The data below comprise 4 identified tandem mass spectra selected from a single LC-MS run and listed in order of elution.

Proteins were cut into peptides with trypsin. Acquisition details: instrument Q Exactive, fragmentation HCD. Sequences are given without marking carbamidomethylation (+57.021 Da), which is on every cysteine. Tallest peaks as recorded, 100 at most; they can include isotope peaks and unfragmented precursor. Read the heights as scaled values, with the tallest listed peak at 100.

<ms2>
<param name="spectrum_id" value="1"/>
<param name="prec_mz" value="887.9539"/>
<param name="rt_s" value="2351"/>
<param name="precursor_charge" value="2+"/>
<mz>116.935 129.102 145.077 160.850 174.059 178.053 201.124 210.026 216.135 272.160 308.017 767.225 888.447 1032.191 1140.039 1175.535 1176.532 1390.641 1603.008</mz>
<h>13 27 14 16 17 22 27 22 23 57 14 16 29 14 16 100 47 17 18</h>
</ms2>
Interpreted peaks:
1175.535,y10
1390.641,y12 +SK
201.124,b2 +SL
272.160,b3 +A
216.135,SK internal
1176.532,y10 isotope
Sequence: SLAISKPTVNDEDMVR (confidence 90%)
Explained intensity: 53%
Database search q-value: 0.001

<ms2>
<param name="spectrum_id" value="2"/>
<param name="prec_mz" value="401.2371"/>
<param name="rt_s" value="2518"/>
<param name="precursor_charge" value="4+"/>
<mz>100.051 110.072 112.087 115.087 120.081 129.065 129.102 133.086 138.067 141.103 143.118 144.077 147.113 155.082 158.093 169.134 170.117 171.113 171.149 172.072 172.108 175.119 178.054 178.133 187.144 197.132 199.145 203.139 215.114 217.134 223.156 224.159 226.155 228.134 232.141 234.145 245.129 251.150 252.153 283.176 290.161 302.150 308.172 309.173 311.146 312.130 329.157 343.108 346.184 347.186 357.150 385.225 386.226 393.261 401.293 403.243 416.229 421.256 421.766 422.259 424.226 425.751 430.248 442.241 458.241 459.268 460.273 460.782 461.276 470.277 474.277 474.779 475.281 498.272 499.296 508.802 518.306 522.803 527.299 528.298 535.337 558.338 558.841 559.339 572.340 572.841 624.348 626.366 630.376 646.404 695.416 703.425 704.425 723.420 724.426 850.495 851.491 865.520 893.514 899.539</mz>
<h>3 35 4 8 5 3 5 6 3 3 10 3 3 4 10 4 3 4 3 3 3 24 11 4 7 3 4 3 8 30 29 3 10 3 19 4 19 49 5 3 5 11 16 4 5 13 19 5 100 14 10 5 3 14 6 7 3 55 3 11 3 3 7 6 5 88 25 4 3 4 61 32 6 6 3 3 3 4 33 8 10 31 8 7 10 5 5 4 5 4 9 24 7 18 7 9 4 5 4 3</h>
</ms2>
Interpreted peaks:
175.119,y1 +R
232.141,y2 +G
346.184,y3 +N
459.268,y4 +I
558.338,y5 +V
430.248,y8++ +FGP
251.150,b2 +HL
308.172,b3 +G
421.256,b4 +I
518.306,b5 +P
646.404,b6 +K
474.277,b9++ +PFG
522.803,b10++ +P
572.340,b11++ +V
158.093,y1-NH3
215.114,y2-NH3
329.157,y3-NH3
442.241,y4-NH3
290.161,b3-H2O
403.243,b4-H2O
223.156,a2
393.261,a4
143.118,LG-CO internal
144.077,NG-CO internal
155.082,GP internal
171.113,LG internal
172.072,NG internal
217.134,PF-CO internal
226.155,PK internal
228.134,IN internal
245.129,PF internal
302.150,PFG internal
470.277,PKPF internal
498.272,PFGPV internal
527.299,PKPFG internal
624.348,PKPFGP internal
110.072,imm H
112.087,imm R-NH3
120.081,imm F
224.159,a2 isotope
252.153,b2 isotope
309.173,b3 isotope
347.186,y3 isotope
422.259,b4 isotope
460.273,y4 isotope
461.276,y4 2nd isotope
474.779,b9++ isotope
475.281,b9++ 2nd isotope
528.298,PKPFG internal isotope
559.339,y5 isotope
572.841,b11++ isotope
Sequence: HLGIPKPFGPVINGR (confidence 99%)
Explained intensity: 76%
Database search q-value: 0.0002

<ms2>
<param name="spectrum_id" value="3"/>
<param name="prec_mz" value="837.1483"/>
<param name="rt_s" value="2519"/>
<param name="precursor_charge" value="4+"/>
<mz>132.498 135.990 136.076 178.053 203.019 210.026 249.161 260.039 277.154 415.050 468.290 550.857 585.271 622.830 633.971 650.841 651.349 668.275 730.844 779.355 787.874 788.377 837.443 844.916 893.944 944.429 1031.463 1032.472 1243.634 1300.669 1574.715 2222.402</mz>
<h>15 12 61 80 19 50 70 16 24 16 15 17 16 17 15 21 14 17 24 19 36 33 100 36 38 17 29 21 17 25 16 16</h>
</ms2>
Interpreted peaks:
1243.634,y11
1300.669,y12 +G
650.841,y12++
730.844,y13++ +C
1574.715,y14 +N
787.874,y14++
893.944,y16++ +VL
277.154,b2 +YI
944.429,b8
1031.463,b9 +S
779.355,y14-NH3++
249.161,a2
668.275,PSHCVS internal
136.076,imm Y
651.349,y12++ isotope
788.377,y14++ isotope
1032.472,b9 isotope
Sequence: YISPSHCVSPCDGVVLNCGPADTDKIEQVK (confidence 90%)
Explained intensity: 52%
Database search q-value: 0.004

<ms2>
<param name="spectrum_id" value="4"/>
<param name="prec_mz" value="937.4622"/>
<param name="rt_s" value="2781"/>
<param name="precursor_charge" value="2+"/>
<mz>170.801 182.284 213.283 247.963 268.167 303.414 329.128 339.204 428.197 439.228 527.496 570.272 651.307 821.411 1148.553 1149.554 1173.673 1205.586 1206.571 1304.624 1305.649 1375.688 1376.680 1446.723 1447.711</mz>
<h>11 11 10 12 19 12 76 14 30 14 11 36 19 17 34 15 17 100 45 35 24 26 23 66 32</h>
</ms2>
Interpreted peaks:
439.228,y3 +YTR
651.307,y5 +PD
821.411,y7 +GL
1148.553,y10 +PTE
1205.586,y11 +G
1304.624,y12 +V
1375.688,y13 +A
1446.723,y14 +A
329.128,b3 +CPA
428.197,b4 +V
570.272,b6 +AA
268.167,PAV internal
339.204,PAVA internal
1149.554,y10 isotope
Sequence: CPAVAAVGPTEGLPDYTR (confidence 99%)
Explained intensity: 71%
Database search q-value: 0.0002